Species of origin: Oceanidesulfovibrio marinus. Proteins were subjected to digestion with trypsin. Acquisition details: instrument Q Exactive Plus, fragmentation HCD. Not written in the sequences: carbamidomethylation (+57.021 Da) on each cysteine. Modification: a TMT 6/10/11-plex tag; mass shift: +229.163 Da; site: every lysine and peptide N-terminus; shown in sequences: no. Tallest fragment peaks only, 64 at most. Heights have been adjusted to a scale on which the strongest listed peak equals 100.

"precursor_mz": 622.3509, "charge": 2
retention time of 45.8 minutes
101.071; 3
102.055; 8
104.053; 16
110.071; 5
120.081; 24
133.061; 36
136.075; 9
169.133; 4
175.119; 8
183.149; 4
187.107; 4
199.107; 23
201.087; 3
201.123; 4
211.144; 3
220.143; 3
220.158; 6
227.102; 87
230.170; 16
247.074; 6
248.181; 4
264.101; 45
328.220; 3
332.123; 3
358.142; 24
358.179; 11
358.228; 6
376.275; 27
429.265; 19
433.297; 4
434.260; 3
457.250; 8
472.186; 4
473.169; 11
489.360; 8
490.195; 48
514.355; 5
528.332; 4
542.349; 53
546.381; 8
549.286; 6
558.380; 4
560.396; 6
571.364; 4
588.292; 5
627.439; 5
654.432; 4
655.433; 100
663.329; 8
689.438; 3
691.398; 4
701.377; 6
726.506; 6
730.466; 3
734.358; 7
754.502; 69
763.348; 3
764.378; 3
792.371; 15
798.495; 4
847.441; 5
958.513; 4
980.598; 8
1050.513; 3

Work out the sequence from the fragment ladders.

Precursor neutral mass is 1242.687 Da (m/z 622.3509, charge state 2+).

y series from the C-terminal end, starting value H2O + H+ (19.018):
y1 133.061: +114.043 = N
y2 264.101: +131.040 = M
y4 490.195: +226.094 = possibly E + P
Mass difference, last y ion to MH+: 753.50 = residues left unassigned

b ions, from the N-terminus, starting at a proton (1.007):
b? 358.228: +357.221 = possibly Q, or A + G, after taking off the terminal +229.16
b? 429.265: +71.037 = A
b? 542.349: +113.084 = L/I
b? 655.433: +113.084 = L/I
b? 754.502: +99.069 = V
b? 980.598: +226.096 = possibly E + P
Interval from the last b ion to the full peptide (MH+ less H2O): 245.09 = possibly M + N

Putting the steps together: <357.221>ALLV<226.096>MN. This is not a full sequence. Mass does not tell L from I, so L stands for either.

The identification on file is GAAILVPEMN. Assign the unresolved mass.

357.221 Da is (tmt)-GA, whose residues add up to 357.222.
226.096 Da is PE, whose residues add up to 226.095.
Peptide mass: 1242.684 Da (calculated).

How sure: very high, 99%
Interpreted peaks: b5+ = 655.433, int(PE) = 227.102, b6+ = 754.502, b4+ = 542.349, y4+ = 490.195, y2+ = 264.101, y1+ = 133.061, int(PEM) = 358.142, int(PE-CO) = 199.107, b3+ = 429.265, imm. M = 104.053, intact tag = 230.170, y4-NH3+ = 473.169, imm. E = 102.055, b8+ = 980.598, a6+ = 726.506, y2-NH3+ = 247.074, b2+ = 358.228, a4+ = 514.355, a5+ = 627.439, y4-H2O+ = 472.186